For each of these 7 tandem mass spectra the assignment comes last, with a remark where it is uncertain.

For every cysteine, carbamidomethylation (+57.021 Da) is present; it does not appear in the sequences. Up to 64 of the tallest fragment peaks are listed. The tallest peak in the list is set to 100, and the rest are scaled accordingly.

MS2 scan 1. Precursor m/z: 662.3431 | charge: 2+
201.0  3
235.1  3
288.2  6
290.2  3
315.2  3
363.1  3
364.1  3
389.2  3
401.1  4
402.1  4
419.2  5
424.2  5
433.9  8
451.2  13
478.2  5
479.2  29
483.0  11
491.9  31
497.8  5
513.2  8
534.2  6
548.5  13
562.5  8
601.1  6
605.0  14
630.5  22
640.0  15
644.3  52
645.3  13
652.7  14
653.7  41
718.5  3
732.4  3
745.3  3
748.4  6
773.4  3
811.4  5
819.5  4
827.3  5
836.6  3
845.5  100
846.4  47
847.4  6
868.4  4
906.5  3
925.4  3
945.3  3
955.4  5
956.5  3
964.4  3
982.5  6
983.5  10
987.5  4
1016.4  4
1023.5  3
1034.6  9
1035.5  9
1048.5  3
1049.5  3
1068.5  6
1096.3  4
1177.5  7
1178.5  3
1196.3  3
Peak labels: 201.0 a2 | 290.2 y2 | 419.2 y3 | 451.2 a4 | 479.2 b4 | 483.0 y8-H2O++ | 491.9 y8++ | 548.5 y4 or y9++ | 605.0 y10++ | 644.3 y5-NH3 | 645.3 y5-NH3 iso1 | 653.7 precursor-H2O++ | 845.5 y7 | 846.4 y7 iso1 | 964.4 y8-H2O | 982.5 y8 | 1016.4 b9-H2O | 1034.6 b9 | 1177.5 b10 | 1178.5 b10 iso1
Putative IDs:
1. DLLHPSLEEE(me)K (confidence 0.85)
Organism: Homo sapiens

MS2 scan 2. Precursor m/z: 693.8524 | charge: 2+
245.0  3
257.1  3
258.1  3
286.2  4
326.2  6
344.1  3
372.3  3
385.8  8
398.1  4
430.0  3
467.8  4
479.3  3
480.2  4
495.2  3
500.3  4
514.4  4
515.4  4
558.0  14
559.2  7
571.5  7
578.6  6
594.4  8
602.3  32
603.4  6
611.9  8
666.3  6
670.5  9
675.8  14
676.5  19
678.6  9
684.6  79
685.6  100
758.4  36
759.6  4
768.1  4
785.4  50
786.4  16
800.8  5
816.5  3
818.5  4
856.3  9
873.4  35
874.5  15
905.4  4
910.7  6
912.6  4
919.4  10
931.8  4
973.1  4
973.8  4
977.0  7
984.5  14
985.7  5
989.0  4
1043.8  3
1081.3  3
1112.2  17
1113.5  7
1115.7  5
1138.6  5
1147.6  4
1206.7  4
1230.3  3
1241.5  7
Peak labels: 257.1 y2-H2O | 286.2 b2 | 500.3 b4 | 514.4 y4-NH3 | 602.3 y5 | 603.4 y5 iso1 | 611.9 b11-H2O++ | 670.5 b6 | 684.6 precursor-H2O++ | 785.4 b7 | 786.4 b7 iso1 | 816.5 y7 | 856.3 b8 | 984.5 b9 | 985.7 b9 iso1 | 1112.2 b10
Putative IDs:
1. REE(me)AAVDAQQQK (confidence 0.55)
2. RE(me)EAAVDAQQQK (confidence 0.30)
The doubt is over which residue is modified.
Organism: Homo sapiens

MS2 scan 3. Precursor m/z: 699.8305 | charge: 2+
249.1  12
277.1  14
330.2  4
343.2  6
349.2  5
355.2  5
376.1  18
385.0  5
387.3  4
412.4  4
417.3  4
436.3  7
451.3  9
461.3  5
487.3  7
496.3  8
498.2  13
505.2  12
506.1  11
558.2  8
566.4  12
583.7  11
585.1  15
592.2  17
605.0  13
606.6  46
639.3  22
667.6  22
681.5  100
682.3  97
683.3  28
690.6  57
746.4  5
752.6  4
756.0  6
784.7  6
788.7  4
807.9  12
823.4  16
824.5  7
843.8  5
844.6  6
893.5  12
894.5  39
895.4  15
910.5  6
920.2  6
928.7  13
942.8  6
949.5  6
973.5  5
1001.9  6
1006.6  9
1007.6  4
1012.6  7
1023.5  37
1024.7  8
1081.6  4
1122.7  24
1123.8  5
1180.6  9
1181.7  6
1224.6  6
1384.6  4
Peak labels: 249.1 a2 | 277.1 b2 | 376.1 b3 | 412.4 y6++ | 451.3 y3 | 487.3 b4-H2O | 505.2 b4 | 558.2 b5-H2O | 566.4 y4 | 690.6 precursor-H2O++ | 823.4 y6 | 824.5 y6 iso1 | 894.5 y7 | 895.4 y7 iso1 | 1023.5 y8 | 1122.7 y9 | 1123.8 y9 iso1 | 1224.6 b10
Putative IDs:
1. (+26)-SYVEAQEDYLR (confidence 0.45)

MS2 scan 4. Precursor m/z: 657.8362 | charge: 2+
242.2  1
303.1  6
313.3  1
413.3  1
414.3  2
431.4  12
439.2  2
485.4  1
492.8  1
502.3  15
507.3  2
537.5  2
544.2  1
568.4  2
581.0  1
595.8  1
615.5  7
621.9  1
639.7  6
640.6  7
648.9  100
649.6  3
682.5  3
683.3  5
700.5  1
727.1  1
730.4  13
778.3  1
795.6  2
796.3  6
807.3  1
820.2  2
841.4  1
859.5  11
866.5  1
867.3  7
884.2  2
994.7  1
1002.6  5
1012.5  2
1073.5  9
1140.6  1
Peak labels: 303.1 y2 | 414.3 y3-NH3 | 431.4 y3 | 439.2 b4-NH3 | 502.3 y4 | 537.5 y9++ | 615.5 y5 | 648.9 precursor-H2O++ | 683.3 b6-NH3 | 730.4 y6 | 796.3 b7-NH3 | 859.5 y7 | 867.3 b8-NH3 | 1002.6 y8 | 1012.5 b9 | 1073.5 y9
Putative IDs:
1. QLAE(me)EDLAQQR (confidence 0.90)
Organism: Homo sapiens

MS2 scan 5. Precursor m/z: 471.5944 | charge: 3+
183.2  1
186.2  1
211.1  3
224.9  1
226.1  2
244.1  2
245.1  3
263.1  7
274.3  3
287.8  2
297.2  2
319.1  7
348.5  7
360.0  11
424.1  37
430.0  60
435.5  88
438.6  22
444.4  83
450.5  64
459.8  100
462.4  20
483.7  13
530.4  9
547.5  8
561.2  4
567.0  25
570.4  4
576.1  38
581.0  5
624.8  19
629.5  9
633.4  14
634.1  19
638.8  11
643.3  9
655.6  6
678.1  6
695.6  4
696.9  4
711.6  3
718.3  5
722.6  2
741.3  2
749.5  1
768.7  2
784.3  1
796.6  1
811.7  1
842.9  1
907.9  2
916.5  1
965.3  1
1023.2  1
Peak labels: 245.1 b2-H2O | 263.1 b2 | 348.5 y6++ | 360.0 b6++ | 430.0 b4-H2O | 483.7 y8++ | 547.5 y9++ | 576.1 y10++ | 633.4 y11++ | 634.1 b11++ | 695.6 y6 | 718.3 b6
Putative IDs:
1. M(ox)N(deam)GQNRPLIKPK (confidence 0.80)
2. M(ox)NGQ(deam)NRPLIKPK (confidence 0.10)
3. M(ox)NGQN(deam)RPLIKPK (confidence 0.10)
The doubt is over which residue is modified.

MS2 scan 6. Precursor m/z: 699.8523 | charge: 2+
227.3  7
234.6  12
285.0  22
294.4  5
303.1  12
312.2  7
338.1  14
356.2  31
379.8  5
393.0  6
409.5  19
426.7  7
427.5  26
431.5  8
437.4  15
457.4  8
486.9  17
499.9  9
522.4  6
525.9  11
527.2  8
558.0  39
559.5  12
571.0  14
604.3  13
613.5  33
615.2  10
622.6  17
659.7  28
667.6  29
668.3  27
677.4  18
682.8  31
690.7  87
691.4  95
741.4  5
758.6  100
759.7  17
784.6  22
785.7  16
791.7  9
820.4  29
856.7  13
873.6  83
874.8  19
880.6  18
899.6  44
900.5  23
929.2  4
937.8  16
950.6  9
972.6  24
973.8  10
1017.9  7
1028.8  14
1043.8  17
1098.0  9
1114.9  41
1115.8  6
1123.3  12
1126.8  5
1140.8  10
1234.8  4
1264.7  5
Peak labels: 285.0 b2 | 303.1 y2 | 338.1 b3-H2O | 356.2 b3 | 379.8 y6++ | 409.5 b4-H2O | 427.5 b4 | 431.5 y3 | 437.4 y7++ | 486.9 y8++ | 522.4 y9++ | 558.0 y10++ | 559.5 y4 | 622.6 y11++ | 690.7 precursor-H2O++ | 741.4 y6-NH3 | 758.6 y6 | 759.7 y6 iso1 | 873.6 y7 | 950.6 b9-H2O | 972.6 y8 | 973.8 y8 iso1 | 1043.8 y9 | 1114.9 y10 | 1115.8 y10 iso1
Putative IDs:
1. (+26)-EEAAVDAQQQKR (confidence 0.85)
Organism: Homo sapiens

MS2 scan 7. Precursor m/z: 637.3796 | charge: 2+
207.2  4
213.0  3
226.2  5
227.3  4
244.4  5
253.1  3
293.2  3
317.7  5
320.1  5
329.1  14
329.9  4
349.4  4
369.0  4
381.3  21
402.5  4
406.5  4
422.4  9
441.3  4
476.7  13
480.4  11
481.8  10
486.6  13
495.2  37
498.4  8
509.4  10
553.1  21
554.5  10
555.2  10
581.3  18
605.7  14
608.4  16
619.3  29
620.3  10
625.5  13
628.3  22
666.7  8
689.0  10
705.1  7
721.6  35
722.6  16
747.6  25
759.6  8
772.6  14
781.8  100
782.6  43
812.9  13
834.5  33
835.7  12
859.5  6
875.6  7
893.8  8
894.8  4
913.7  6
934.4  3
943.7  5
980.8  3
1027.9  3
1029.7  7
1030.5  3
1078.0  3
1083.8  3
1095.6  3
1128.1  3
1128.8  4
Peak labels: 381.3 y3 | 422.4 b4-H2O | 480.4 y4 | 481.8 y8++ or b9-H2O++ | 608.4 y5 | 628.3 precursor-H2O++ | 721.6 y6 | 722.6 y6 iso1 | 834.5 y7 | 835.7 y7 iso1 | 875.6 b8-H2O | 893.8 b8 | 894.8 b8 iso1
Putative IDs:
1. (+26)-LGDKILQVSFK (confidence 0.85)
Organism: Homo sapiens

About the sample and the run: The specimen is from Homo sapiens. The proteins had been digested by trypsin. Fragments were measured at unit resolution, so match them within 0.5 m/z.